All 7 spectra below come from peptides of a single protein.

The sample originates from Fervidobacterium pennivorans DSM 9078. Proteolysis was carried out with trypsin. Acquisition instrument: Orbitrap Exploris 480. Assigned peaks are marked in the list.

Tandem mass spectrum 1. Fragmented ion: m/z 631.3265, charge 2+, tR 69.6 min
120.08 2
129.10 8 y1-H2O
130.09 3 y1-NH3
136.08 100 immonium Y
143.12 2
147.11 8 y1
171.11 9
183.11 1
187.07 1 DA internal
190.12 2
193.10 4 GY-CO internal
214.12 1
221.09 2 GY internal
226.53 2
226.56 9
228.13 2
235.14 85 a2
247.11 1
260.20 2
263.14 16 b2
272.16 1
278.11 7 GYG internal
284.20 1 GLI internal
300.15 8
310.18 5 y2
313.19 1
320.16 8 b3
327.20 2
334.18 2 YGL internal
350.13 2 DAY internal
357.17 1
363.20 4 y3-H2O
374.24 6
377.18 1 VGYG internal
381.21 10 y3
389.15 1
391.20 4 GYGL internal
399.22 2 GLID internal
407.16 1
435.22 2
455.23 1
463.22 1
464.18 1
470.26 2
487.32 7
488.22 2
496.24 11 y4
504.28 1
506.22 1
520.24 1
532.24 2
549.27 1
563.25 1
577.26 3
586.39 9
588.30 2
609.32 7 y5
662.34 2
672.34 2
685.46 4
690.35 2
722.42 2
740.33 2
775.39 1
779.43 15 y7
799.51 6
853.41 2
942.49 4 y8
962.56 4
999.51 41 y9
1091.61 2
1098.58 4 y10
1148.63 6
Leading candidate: YVGYGLIDAYK [firm]
Probably co-isolated: IGEYNVVINLK [z=2] - b2 171.11, y2 260.20, b3 300.15, y3 374.24, b4 463.22, y4 487.32, b5 577.26, y5 586.39, y6 685.46, y7 799.51, y8 962.56, y9 1091.61, y10 1148.63

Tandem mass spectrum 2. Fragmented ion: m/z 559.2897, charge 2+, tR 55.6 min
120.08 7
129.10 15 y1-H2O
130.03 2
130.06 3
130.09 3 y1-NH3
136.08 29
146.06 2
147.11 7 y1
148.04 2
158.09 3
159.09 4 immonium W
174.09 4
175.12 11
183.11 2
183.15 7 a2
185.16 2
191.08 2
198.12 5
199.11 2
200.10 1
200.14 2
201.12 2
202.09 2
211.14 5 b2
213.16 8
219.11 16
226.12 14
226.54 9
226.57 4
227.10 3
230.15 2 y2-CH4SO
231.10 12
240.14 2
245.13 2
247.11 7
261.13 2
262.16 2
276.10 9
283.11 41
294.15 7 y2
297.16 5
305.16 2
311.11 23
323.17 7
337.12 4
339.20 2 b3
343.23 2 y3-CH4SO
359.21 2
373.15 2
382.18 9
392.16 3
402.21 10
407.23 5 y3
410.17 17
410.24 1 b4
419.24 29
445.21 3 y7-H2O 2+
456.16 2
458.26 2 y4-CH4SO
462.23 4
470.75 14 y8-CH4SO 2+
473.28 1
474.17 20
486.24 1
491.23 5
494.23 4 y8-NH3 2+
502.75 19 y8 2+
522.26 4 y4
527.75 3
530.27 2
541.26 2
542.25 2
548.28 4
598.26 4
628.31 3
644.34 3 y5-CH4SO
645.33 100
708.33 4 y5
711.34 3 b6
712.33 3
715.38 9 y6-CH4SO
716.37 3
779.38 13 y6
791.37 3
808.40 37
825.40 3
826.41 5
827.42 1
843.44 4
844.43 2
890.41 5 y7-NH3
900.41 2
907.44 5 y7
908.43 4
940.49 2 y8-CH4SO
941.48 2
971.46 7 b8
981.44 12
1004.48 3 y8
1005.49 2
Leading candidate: LPQAWDIM[Oxidation]K [firm]
Probably co-isolated: M[Oxidation]YYPEPFR [z=2] - y1 175.12, b2 311.11, y3 419.24, b3 474.17, y4 548.28, y5 645.33, y6 808.40

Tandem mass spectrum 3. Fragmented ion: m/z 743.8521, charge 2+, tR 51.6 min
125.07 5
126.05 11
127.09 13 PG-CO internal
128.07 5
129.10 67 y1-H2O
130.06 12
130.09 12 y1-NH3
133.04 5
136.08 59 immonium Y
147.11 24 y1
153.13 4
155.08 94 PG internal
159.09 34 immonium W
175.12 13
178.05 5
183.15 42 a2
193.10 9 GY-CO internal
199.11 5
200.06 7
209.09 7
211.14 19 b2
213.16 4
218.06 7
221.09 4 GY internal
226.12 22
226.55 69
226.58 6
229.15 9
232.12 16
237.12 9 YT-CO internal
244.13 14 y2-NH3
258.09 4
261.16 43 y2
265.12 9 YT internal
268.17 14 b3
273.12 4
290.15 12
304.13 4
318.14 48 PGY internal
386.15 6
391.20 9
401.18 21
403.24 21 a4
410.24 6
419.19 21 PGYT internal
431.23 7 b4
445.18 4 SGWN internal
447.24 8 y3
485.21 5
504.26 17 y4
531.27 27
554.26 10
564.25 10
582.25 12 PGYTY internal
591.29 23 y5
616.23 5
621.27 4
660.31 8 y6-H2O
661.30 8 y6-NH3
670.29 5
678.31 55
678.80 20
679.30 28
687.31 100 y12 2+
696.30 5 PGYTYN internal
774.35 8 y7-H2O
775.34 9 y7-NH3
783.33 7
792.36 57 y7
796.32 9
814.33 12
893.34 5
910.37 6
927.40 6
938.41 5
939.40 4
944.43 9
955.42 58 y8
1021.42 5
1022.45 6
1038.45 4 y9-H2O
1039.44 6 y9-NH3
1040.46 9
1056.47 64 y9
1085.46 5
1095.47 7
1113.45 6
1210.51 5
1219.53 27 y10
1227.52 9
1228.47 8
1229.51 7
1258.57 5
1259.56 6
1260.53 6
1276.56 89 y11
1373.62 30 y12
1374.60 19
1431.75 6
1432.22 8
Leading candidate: IPGYTYNSSGWNK [firm]

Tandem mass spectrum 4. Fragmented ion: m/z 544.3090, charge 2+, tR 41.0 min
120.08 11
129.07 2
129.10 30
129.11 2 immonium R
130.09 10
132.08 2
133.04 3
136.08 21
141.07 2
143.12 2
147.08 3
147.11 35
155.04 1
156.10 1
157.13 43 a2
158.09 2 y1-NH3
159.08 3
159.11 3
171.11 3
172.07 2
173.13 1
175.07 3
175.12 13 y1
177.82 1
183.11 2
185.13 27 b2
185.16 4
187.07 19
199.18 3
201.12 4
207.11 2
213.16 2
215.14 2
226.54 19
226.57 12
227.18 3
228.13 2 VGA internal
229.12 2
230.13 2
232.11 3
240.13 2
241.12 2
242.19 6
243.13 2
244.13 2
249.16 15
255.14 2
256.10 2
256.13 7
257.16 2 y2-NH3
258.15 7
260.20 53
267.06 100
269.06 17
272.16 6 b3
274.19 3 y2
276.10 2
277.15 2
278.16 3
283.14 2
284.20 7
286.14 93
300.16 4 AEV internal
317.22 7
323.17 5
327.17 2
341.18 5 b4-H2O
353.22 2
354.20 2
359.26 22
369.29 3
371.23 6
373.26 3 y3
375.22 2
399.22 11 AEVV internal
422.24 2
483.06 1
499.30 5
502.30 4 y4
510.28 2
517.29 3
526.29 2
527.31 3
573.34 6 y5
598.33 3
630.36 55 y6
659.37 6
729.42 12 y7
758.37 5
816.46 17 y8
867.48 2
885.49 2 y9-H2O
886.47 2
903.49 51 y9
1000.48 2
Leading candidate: ALSSVGAEVVR [firm]

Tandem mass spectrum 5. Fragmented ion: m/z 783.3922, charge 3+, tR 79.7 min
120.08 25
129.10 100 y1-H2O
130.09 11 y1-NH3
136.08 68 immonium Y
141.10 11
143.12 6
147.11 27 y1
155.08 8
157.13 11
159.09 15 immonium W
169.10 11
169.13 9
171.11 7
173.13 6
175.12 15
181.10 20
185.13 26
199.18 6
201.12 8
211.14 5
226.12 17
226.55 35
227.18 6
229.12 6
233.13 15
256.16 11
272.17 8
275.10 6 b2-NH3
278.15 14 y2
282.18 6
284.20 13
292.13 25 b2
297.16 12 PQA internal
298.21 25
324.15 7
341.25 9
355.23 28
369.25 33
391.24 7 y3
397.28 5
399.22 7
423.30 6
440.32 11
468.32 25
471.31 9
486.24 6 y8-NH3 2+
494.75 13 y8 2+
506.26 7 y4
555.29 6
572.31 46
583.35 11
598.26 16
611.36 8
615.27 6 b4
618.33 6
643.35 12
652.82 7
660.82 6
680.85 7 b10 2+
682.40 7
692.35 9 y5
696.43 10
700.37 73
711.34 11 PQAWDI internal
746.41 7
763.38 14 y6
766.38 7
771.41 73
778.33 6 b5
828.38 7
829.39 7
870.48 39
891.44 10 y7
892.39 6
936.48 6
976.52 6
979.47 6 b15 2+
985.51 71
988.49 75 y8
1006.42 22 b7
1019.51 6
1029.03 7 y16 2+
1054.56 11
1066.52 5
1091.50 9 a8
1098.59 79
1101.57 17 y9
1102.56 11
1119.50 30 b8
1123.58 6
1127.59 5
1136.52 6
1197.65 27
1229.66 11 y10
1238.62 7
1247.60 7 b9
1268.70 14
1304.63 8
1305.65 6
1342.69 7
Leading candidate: YQWHYNNIKLPQAWDIMK [firm]
Probably co-isolated: LALAVLDVAGAPAQTR [z=2] - y1 175.12, b2 185.13, b3 298.21, b4 369.25, b5 468.32, y5 572.31, y6 643.35, b7 696.43, y7 700.37, y8 771.41, y9 870.48, y10 985.51, y11 1098.59, y12 1197.65, y13 1268.70

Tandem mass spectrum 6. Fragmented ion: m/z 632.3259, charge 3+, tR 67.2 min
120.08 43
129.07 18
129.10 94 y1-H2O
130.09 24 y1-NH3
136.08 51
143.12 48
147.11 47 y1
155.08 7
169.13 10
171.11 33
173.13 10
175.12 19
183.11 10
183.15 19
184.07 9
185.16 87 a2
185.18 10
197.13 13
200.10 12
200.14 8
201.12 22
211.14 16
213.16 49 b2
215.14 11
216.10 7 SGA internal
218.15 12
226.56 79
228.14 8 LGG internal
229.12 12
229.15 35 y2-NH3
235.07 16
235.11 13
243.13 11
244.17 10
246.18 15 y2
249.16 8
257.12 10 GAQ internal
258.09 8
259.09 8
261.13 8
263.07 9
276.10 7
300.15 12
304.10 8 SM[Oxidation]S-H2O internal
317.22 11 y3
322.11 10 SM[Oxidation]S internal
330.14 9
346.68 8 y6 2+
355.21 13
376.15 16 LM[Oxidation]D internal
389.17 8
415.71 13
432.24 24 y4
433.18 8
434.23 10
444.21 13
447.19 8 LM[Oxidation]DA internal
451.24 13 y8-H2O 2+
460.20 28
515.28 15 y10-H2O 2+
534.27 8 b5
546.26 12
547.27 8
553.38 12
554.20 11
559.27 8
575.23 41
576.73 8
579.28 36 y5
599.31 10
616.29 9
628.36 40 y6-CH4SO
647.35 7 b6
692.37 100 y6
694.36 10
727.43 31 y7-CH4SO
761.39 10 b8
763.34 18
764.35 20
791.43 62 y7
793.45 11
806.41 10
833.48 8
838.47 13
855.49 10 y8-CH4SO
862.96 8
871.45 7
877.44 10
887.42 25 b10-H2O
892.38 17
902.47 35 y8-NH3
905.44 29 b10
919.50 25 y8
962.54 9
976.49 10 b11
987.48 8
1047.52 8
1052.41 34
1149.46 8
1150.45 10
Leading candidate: IVSM[Oxidation]SLGGSGAQVLM[Oxidation]DAVK [firm]

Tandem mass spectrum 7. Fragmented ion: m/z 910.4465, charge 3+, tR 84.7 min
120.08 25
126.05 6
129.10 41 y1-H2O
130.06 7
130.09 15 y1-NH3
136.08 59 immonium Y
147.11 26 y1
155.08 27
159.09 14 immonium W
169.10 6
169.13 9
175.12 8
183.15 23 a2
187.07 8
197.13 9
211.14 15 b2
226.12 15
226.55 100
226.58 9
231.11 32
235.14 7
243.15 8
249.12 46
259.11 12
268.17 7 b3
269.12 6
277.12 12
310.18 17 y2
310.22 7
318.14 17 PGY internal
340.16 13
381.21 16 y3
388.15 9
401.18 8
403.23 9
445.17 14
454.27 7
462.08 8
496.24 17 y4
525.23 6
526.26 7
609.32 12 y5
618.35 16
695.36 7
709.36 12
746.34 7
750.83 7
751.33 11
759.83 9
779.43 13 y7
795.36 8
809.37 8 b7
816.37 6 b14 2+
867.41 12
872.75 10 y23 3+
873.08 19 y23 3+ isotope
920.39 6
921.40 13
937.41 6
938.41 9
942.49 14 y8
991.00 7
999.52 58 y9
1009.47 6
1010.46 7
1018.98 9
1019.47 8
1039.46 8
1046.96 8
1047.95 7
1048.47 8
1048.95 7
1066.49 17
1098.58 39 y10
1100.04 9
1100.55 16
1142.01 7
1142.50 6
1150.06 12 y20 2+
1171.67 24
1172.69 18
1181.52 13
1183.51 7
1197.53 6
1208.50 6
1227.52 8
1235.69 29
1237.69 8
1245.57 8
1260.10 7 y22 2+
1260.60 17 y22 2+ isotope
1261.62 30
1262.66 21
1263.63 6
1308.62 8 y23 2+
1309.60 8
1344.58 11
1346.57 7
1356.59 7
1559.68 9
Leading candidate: IPGYTYNSSGWNKYVGYGLIDAYK [firm]

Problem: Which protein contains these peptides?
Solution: Subtilisin-like serine protease (Ferpe_1165, H9UCM0).

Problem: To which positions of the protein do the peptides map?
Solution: ALSSVGAEVVR (69-79), YQWHYNNIKLPQAWDIMK (127-144), LPQAWDIMK (136-144), IVSMSLGGSGAQVLMDAVK (251-269), IPGYTYNSSGWNK (412-424), IPGYTYNSSGWNKYVGYGLIDAYK (412-435), YVGYGLIDAYK (425-435).

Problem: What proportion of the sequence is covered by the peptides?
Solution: 72 of 439 residues (16%).